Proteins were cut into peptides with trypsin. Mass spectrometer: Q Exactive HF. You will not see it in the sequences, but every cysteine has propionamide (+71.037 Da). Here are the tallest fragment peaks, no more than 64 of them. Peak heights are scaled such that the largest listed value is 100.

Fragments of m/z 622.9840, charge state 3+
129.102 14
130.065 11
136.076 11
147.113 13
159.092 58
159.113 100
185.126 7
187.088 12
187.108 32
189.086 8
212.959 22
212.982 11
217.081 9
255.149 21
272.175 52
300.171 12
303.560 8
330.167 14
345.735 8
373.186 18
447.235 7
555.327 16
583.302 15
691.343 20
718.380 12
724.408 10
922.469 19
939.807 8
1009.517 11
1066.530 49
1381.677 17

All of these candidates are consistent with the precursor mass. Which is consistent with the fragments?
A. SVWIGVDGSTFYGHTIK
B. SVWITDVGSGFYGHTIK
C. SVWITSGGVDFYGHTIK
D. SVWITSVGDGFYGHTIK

Candidate B, SVWITDVGSGFYGHTIK.

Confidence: confident, 99%
Fragment matches:
y1-H2O	129.102
Y immonium	136.076
y1	147.113
W immonium	159.092
a2	159.113
b2	187.108
internal TD-CO	189.086
internal TD	217.081
internal WI-CO	272.175
internal WI	300.171
internal ITD	330.167
b3	373.186
y5	555.327
y11++	583.302
y13++	691.343
y6	718.380
y8	922.469
y9	1009.517
y10	1066.530
y13	1381.677